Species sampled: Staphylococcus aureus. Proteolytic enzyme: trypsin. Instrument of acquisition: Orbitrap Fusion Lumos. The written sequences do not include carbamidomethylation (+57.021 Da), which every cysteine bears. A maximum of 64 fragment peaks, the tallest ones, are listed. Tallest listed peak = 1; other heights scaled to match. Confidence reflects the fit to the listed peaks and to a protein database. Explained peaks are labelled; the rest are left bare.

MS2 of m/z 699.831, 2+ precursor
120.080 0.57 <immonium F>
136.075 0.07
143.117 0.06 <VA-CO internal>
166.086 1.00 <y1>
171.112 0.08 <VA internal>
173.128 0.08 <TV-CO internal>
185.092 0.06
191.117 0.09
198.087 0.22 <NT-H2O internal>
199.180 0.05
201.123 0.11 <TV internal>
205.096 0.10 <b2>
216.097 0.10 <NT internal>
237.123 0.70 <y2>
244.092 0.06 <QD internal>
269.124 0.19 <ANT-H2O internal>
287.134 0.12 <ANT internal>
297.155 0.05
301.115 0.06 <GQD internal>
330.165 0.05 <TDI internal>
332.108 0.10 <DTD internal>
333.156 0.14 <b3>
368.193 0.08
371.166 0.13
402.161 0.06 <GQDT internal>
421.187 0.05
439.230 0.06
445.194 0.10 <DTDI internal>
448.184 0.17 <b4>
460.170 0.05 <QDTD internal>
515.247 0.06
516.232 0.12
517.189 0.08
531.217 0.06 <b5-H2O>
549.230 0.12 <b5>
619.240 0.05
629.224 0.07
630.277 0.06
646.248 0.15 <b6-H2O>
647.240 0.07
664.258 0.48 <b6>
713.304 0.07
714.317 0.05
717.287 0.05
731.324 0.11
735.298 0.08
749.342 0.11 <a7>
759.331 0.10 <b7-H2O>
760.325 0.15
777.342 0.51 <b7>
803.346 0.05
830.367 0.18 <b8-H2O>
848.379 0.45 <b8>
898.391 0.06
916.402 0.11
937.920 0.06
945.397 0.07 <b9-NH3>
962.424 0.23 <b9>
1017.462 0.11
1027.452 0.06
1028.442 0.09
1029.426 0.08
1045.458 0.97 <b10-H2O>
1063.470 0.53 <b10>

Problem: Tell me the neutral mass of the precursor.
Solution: Evaluating 2 × (m/z − 1.00728) gives 1397.647 Da.

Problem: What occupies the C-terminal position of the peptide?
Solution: The residue is phenylalanine (F).

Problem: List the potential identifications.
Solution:
* FGQDTDIANTVAF | near certain, 99%

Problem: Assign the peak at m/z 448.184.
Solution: The peak at m/z 448.184 is the ion b4, which here means the first 4 residues (FGQD), charge 1+.